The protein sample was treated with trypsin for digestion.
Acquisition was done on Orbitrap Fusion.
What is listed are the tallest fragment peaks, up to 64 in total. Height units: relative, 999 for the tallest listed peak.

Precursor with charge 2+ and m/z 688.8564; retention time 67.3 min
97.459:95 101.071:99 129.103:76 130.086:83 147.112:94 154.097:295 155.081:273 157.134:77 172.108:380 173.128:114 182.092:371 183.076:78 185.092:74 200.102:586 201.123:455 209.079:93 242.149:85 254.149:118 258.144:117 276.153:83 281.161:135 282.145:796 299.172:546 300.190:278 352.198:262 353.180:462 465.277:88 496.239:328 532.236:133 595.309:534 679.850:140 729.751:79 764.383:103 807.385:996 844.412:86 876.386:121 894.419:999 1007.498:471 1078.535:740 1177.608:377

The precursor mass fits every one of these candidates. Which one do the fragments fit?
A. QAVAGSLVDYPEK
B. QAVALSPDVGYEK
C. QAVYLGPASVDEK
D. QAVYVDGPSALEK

Answer: B
Matched b and y ions: 7 for A, 11 for B, 6 for C and 6 for D.

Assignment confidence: confident, 99%
Fragment assignments:
- a1, 101.071
- y1-H2O, 129.103
- y1-NH3, 130.086
- y1, 147.112
- a2, 172.108
- LS-CO internal, 173.128
- b2-H2O, 182.092
- b2-NH3, 183.076
- SP internal, 185.092
- b2, 200.102
- LS internal, 201.123
- AVA internal, 242.149
- y2-H2O, 258.144
- y2, 276.153
- b3-H2O, 281.161
- b3-NH3, 282.145
- b3, 299.172
- b4-H2O, 352.198
- b4-NH3, 353.180
- b5-H2O, 465.277
- y4, 496.239
- PDVGY internal, 532.236
- y5, 595.309
- parent-H2O++, 679.850
- b8-H2O, 764.383
- y7, 807.385
- y8, 894.419
- y9, 1007.498
- y10, 1078.535
- y11, 1177.608